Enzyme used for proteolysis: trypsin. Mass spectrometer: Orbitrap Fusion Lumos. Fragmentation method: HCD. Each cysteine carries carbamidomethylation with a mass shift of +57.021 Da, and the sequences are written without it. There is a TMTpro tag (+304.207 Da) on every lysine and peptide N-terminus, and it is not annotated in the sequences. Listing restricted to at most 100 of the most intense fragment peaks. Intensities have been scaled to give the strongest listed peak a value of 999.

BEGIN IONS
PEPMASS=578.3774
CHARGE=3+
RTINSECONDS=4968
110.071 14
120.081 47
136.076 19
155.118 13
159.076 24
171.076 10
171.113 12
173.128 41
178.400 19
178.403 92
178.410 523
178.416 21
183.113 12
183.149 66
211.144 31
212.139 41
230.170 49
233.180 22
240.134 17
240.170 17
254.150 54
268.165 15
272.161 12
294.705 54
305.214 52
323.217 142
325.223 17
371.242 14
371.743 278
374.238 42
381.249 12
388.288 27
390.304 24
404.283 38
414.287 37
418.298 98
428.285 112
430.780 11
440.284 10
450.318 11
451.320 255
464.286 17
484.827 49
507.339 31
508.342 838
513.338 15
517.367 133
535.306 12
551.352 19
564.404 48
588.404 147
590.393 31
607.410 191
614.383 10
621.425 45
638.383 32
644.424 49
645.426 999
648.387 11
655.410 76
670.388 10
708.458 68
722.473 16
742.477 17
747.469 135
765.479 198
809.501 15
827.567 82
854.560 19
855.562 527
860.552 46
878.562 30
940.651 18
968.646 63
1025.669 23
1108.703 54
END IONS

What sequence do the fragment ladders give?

With a charge of 3+, the precursor at m/z 578.3774 amounts to 1732.110 Da as a neutral molecule.

The y ions, taken from the C-terminus, build up from water plus a proton (19.018):
y1 451.320: +432.302 = K(+304.21)
y2 508.342: +57.022 = G
y3 607.410: +99.068 = V
y4 708.458: +101.048 = T
y5 765.479: +57.021 = G
y6 878.562: +113.083 = L/I
Final y -> MH+: 854.56 = residues not identified by this step

b ladder, read from the N-terminal end, beginning with a proton (1.007):
b1 418.298: +417.291 = L/I with the terminal +304.21
b2 517.367: +99.069 = V
b3 588.404: +71.037 = A
b4 645.426: +57.022 = G
b5 742.477: +97.051 = P
b6 855.562: +113.085 = L/I
b7 968.646: +113.084 = L/I
b8 1025.669: +57.023 = G

Match = LVAGPLLGTVGK, mass (calc.) = 1732.111 Da. Telling L from I takes more than these masses.

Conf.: confident
Ions assigned:
159.076	int(GT)
171.113	int(VA)
183.149	int(PL-CO)
211.144	int(PL)
254.150	int(LGT-H2O)
268.165	int(GPL)
272.161	int(LGT)
305.214	tag ion
374.238	y5-H2O^2+
381.249	int(GPLL)
390.304	a1
418.298	b1
430.780	y6-H2O^2+
451.320	y1
508.342	y2
517.367	b2
588.404	b3
607.410	y3
645.426	b4
708.458	y4
742.477	b5
747.469	y5-H2O
765.479	y5
827.567	a6
855.562	b6
860.552	y6-H2O
878.562	y6
940.651	a7
968.646	b7
1025.669	b8
1108.703	b9-H2O